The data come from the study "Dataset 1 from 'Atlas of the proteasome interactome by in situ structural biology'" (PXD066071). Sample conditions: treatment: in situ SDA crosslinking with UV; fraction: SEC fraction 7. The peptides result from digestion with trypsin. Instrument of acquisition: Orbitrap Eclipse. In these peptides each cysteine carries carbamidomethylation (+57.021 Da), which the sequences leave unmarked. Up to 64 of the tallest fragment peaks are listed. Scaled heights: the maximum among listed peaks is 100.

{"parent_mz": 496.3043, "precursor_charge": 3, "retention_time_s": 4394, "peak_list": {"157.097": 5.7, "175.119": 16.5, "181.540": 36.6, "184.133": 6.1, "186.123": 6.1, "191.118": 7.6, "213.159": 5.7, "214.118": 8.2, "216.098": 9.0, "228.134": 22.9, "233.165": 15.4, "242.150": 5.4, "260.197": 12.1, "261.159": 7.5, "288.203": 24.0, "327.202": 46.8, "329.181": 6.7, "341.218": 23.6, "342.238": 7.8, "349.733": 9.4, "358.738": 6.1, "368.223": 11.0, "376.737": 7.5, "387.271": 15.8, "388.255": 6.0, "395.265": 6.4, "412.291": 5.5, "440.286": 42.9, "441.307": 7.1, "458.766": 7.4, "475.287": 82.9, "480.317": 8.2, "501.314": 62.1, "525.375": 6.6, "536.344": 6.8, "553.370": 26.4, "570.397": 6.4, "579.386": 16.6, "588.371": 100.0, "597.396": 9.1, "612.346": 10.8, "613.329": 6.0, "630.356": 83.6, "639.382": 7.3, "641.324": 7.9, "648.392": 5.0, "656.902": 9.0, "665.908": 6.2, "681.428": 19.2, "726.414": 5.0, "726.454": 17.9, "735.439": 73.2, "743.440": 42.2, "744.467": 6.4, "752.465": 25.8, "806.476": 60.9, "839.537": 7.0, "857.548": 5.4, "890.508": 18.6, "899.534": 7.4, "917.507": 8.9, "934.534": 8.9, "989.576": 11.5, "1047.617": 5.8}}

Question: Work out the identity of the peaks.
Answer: 260.197: y2 +LK; 388.255: y3 +Q; 475.287: y4 +S; 588.371: y5 +I; 735.439: y6 +F; 368.223: y6²⁺; 806.476: y7 +A; 934.534: y8 +Q; 1047.617: y9 +L; 228.134: b2 +IN; 327.202: b3 +V; 440.286: b4 +L; 553.370: b5 +L; 681.428: b6 +Q; 752.465: b7 +A; 899.534: b8 +F; 917.507: y8-NH3; 458.766: y8-H2O²⁺; 536.344: b5-NH3; 412.291: a4; 525.375: a5; 186.123: internal-NV-CO; 213.159: internal-VL; 214.118: internal-NV; 216.098: internal-SQ; 233.165: internal-FI-CO; 242.150: internal-LQ; 261.159: internal-FI; 329.181: internal-ISQ

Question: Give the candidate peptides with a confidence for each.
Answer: INVLLQAFISQLK (confident, 99%)

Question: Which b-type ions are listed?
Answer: b2, b3, b4, b5, b6, b7 and b8.

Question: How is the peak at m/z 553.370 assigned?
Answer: That peak, m/z 553.370, is b5: the first 5 residues (INVLL), charge 1+.

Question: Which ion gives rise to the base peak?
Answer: The annotation at m/z 588.371 is y5, which stands for the last 5 residues (ISQLK), charge 1+.